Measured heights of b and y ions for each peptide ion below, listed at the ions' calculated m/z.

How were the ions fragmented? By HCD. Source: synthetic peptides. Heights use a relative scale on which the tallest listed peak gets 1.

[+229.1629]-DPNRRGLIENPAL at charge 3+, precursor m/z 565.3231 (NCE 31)
```text
#1 132.102 | 0.03 = y1
#2 300.192 | 0.09 = y3
#3 345.197 | 0.69 = b1
#4 414.235 | 0.02 = y4
#5 434.751 | 0.02 = b5++
#6 576.346 | 0.01 = b8++
#7 626.860 | 0.01 = y11++
#8 640.867 | 0.10 = b9++
#9 675.386 | 1.00 = y12++
#10 697.889 | 0.48 = b10++
#11 781.934 | 0.09 = b12++
```

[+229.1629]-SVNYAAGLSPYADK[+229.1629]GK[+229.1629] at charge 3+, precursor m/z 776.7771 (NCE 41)
```text
#1 317.202 | 0.72 = b1
#2 376.276 | 0.25 = y1
#3 395.781 | 0.49 = y3++
#4 416.271 | 0.40 = b2
#5 433.297 | 0.44 = y2
#6 453.295 | 0.05 = y4++
#7 488.813 | 0.09 = y5++
#8 530.314 | 1.00 = b3
#9 570.345 | 0.04 = y6++
#10 618.871 | 0.27 = y7++
#11 662.387 | 0.14 = y8++
#12 693.377 | 0.79 = b4
#13 718.929 | 0.01 = y9++
#14 747.440 | 0.09 = y10++
#15 764.414 | 0.58 = b5
#16 782.959 | 0.04 = y11++
#17 790.555 | 0.32 = y3
#18 818.477 | 0.05 = y12++
#19 835.451 | 0.33 = b6
#20 892.473 | 0.65 = b7
#21 905.582 | 0.11 = y4
#22 948.517 | 0.03 = b14++
#23 957.030 | 0.02 = y14++
#24 976.619 | 0.12 = y5
#25 1005.557 | 0.17 = b8
#26 1006.565 | 0.08 = y15++
#27 1092.589 | 0.13 = b9
#28 1139.682 | 0.08 = y6
#29 1236.735 | 0.21 = y7
#30 1323.767 | 0.09 = y8
#31 1436.851 | 0.01 = y9
#32 1493.873 | 0.03 = y10
#33 1538.769 | 0.01 = b13
#34 1564.910 | 0.03 = y11
```

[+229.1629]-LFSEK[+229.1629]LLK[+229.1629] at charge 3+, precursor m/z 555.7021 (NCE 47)
```text
#1 343.254 | 1.00 = b1
#2 376.276 | 0.96 = y1
#3 480.355 | 0.12 = y4++
#4 489.360 | 0.66 = y2
#5 490.323 | 0.36 = b2
#6 532.331 | 0.22 = b5++
#7 544.876 | 0.05 = y5++
#8 577.355 | 0.23 = b3
#9 588.392 | 0.18 = y6++
#10 588.873 | 0.19 = b6++
#11 602.444 | 0.42 = y3
#12 645.415 | 0.05 = b7++
#13 661.926 | 0.19 = y7++
#14 706.397 | 0.31 = b4
```

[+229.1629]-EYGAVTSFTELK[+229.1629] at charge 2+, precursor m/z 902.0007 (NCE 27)
```text
#1 359.213 | 0.92 = b1
#2 376.276 | 1.00 = y1
#3 489.360 | 0.71 = y2
#4 522.276 | 0.52 = b2
#5 579.298 | 0.29 = b3
#6 618.402 | 0.26 = y3
#7 650.335 | 0.65 = b4
#8 719.450 | 0.40 = y4
#9 722.898 | 0.04 = y11++
#10 749.403 | 0.94 = b5
#11 850.451 | 0.44 = b6
#12 866.518 | 0.32 = y5
#13 937.483 | 0.27 = b7
#14 953.551 | 0.53 = y6
#15 1054.598 | 0.92 = y7
#16 1084.551 | 0.17 = b8
#17 1153.667 | 0.32 = y8
#18 1185.599 | 0.17 = b9
#19 1224.704 | 0.13 = y9
#20 1281.725 | 0.45 = y10
#21 1314.641 | 0.38 = b10
#22 1427.726 | 0.33 = b11
#23 1444.788 | 0.49 = y11
```

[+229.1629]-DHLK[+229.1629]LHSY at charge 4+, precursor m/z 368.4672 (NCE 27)
```text
#1 182.081 | 0.31 = y1
#2 241.632 | 0.15 = b2++
#3 269.113 | 0.20 = y2
#4 298.174 | 0.05 = b3++
#5 318.204 | 0.35 = b4+++
#6 345.197 | 0.32 = b1
#7 355.899 | 0.14 = b5+++
#8 376.224 | 0.02 = y7+++
#9 401.585 | 0.16 = b6+++
#10 406.172 | 0.05 = y3
#11 430.596 | 0.33 = b7+++
#12 438.761 | 0.15 = y5++
#13 476.803 | 0.81 = b4++
#14 482.256 | 0.54 = b2
#15 495.303 | 0.15 = y6++
#16 519.256 | 0.03 = y4
#17 533.345 | 1.00 = b5++
#18 595.340 | 0.04 = b3
```

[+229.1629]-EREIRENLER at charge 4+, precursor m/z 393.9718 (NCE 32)
```text
#1 175.119 | 1.00 = y1
#2 258.161 | 0.43 = b2++
#3 304.162 | 1.00 = y2
#4 305.185 | 0.14 = b5+++
#5 322.682 | 0.57 = b3++
#6 348.200 | 0.14 = b6+++
#7 359.213 | 0.29 = b1
#8 379.224 | 0.71 = b4++
#9 386.214 | 0.57 = b7+++
#10 405.558 | 0.43 = y9+++
#11 408.720 | 0.29 = y6++
#12 417.246 | 0.57 = y3
#13 423.909 | 0.14 = b8+++
#14 465.262 | 1.00 = y7++
#15 466.923 | 0.57 = b9+++
#16 521.796 | 0.14 = b6++
#17 529.783 | 0.43 = y8++
#18 531.289 | 0.29 = y4
#19 660.331 | 0.14 = y5
```

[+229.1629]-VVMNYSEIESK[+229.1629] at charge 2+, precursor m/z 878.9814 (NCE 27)
```text
#1 329.239 | 1.00 = b1
#2 376.276 | 0.39 = y1
#3 428.307 | 0.86 = b2
#4 463.308 | 0.79 = y2
#5 559.348 | 0.45 = b3
#6 592.350 | 0.44 = y3
#7 673.390 | 0.37 = b4
#8 705.434 | 0.32 = y4
#9 834.477 | 0.19 = y5
#10 836.454 | 0.31 = b5
#11 921.509 | 0.51 = y6
#12 923.486 | 0.14 = b6
#13 1052.528 | 0.26 = b7
#14 1084.572 | 0.19 = y7
#15 1165.612 | 0.26 = b8
#16 1198.615 | 0.33 = y8
#17 1294.655 | 0.27 = b9
#18 1329.656 | 0.40 = y9
#19 1428.724 | 0.43 = y10
```

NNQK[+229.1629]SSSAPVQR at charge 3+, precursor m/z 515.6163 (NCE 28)
```text
#1 175.119 | 0.54 = y1
#2 229.093 | 0.25 = b2
#3 250.153 | 0.21 = y4++
#4 285.672 | 0.02 = y5++
#5 303.178 | 0.07 = y2
#6 357.152 | 0.13 = b3
#7 357.708 | 0.16 = b4++
#8 499.299 | 1.00 = y4
#9 570.336 | 0.37 = y5
#10 594.849 | 0.90 = y9++
#11 657.368 | 0.87 = y6
#12 658.878 | 0.60 = y10++
#13 744.400 | 0.50 = y7
#14 831.432 | 0.90 = y8
```

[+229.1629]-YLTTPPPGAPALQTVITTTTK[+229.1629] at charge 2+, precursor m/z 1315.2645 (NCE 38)
```text
#1 376.276 | 0.27 = y1
#2 393.234 | 0.62 = b1
#3 477.323 | 0.15 = y2
#4 506.318 | 0.56 = b2
#5 578.371 | 0.19 = y3
#6 607.365 | 0.85 = b3
#7 679.419 | 0.22 = y4
#8 708.413 | 1.00 = b4
#9 780.466 | 0.32 = y5
#10 787.472 | 0.12 = y13++
#11 805.466 | 0.03 = b5
#12 864.509 | 0.08 = y15++
#13 893.551 | 0.22 = y6
#14 902.518 | 0.02 = b6
#15 913.035 | 0.51 = y16++
#16 961.562 | 0.37 = y17++
#17 992.619 | 0.10 = y7
#18 1093.667 | 0.13 = y8
#19 1127.630 | 0.11 = b9
#20 1221.725 | 0.09 = y9
#21 1334.809 | 0.04 = y10
#22 1502.899 | 0.20 = y12
#23 1630.958 | 0.02 = y14
#24 1728.010 | 0.07 = y15
#25 1825.063 | 0.05 = y16
#26 1922.116 | 0.07 = y17
```

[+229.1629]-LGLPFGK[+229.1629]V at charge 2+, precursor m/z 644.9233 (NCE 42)
```text
#1 343.254 | 0.34 = b1
#2 388.747 | 0.01 = y5++
#3 400.276 | 1.00 = b2
#4 475.344 | 0.10 = y2
#5 513.360 | 0.57 = b3
#6 532.366 | 0.26 = y3
#7 586.384 | 0.03 = b7++
#8 610.413 | 0.02 = b4
#9 679.434 | 0.11 = y4
#10 757.481 | 0.05 = b5
#11 776.487 | 0.66 = y5
#12 814.502 | 0.02 = b6
#13 889.571 | 0.04 = y6
#14 946.592 | 0.11 = y7
```

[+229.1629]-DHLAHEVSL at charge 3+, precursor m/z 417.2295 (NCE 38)
```text
#1 110.071 | 1.00 = imm(H)
#2 132.102 | 0.28 = y1
#3 219.134 | 0.21 = y2
#4 241.632 | 0.05 = b2++
#5 298.174 | 0.10 = b3++
#6 333.692 | 0.09 = b4++
#7 345.197 | 0.23 = b1
#8 402.222 | 0.38 = b5++
#9 453.246 | 0.05 = y8++
#10 466.743 | 0.29 = b6++
#11 482.256 | 0.48 = b2
#12 516.277 | 0.02 = b7++
#13 595.340 | 0.40 = b3
#14 666.377 | 0.86 = b4
#15 803.436 | 0.02 = b5
```

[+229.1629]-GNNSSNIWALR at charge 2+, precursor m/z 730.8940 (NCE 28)
```text
#1 175.119 | 1.00 = y1
#2 287.192 | 0.18 = b1
#3 288.203 | 0.09 = y2
#4 359.240 | 0.09 = y3
#5 401.235 | 0.14 = b2
#6 515.278 | 0.14 = b3
#7 545.319 | 0.18 = y4
#8 587.802 | 0.09 = y10++
#9 602.310 | 0.14 = b4
#10 658.404 | 0.09 = y5
#11 689.342 | 0.09 = b5
#12 803.385 | 0.45 = b6
#13 859.478 | 0.14 = y7
#14 916.469 | 0.77 = b7
#15 946.510 | 0.18 = y8
#16 1060.553 | 0.09 = y9
#17 1102.548 | 0.23 = b8
#18 1173.585 | 0.36 = b9
#19 1174.596 | 0.23 = y10
#20 1286.669 | 0.36 = b10
```

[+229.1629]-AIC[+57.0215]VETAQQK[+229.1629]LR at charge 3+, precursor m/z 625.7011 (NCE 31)
```text
#1 175.119 | 0.44 = y1
#2 288.203 | 0.07 = y2
#3 301.207 | 0.33 = b1
#4 387.263 | 0.03 = y4++
#5 414.291 | 0.22 = b2
#6 451.293 | 0.09 = y5++
#7 486.811 | 0.11 = y6++
#8 537.335 | 1.00 = y7++
#9 574.322 | 0.32 = b3
#10 601.856 | 0.08 = y8++
#11 651.391 | 0.14 = y9++
#12 673.390 | 0.35 = b4
#13 731.406 | 0.58 = y10++
#14 773.519 | 0.09 = y4
#15 787.948 | 0.68 = y11++
#16 794.450 | 0.37 = b10++
#17 802.433 | 0.66 = b5
#18 850.992 | 0.56 = b11++
#19 901.578 | 0.09 = y5
#20 903.481 | 0.15 = b6
#21 972.615 | 0.09 = y6
#22 974.518 | 0.14 = b7
#23 1073.663 | 0.12 = y7
#24 1202.705 | 0.12 = y8
#25 1301.774 | 0.05 = y9
```